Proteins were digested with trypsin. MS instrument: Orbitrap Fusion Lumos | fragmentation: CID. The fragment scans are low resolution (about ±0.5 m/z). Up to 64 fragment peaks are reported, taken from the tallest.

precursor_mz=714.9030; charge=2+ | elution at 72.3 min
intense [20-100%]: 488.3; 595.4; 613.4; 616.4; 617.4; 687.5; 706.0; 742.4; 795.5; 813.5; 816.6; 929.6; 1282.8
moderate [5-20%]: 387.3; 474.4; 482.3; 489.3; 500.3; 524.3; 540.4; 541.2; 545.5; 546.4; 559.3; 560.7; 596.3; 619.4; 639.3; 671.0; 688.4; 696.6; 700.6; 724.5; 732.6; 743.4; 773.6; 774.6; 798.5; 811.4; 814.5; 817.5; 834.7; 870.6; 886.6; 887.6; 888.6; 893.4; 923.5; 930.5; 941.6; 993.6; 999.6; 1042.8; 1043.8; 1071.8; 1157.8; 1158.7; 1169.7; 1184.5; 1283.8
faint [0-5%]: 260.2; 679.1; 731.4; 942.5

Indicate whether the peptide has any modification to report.
No, none to report.

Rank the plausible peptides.
- GTLDLLEAGADIIK (0.99)

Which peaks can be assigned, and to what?
260.2 (y2 +IK), 488.3 (y4 +DI), 559.3 (y5 +A), 616.4 (y6 +G), 687.5 (y7 +A), 816.6 (y8 +E), 929.6 (y9 +L), 1042.8 (y10 +L), 1157.8 (y11 +D), 387.3 (b4), 500.3 (b5 +L), 613.4 (b6 +L), 742.4 (b7 +E), 813.5 (b8 +A), 870.6 (b9 +G), 941.6 (b10 +A), 1169.7 (b12 +DI), 1282.8 (b13 +I), 798.5 (y8-H2O), 482.3 (b5-H2O), 595.4 (b6-H2O), 724.5 (b7-H2O), 795.5 (b8-H2O), 923.5 (b10-H2O), 706.0 (precursor-H2O++), 489.3 (y4 M+1), 596.3 (b6-H2O M+1), 617.4 (y6 M+1), 688.4 (y7 M+1), 743.4 (b7 M+1), 814.5 (b8 M+1), 817.5 (y8 M+1), 930.5 (y9 M+1), 942.5 (b10 M+1), 1283.8 (b13 M+1)

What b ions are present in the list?
b4, b5, b6, b7, b8, b9, b10, b12 and b13.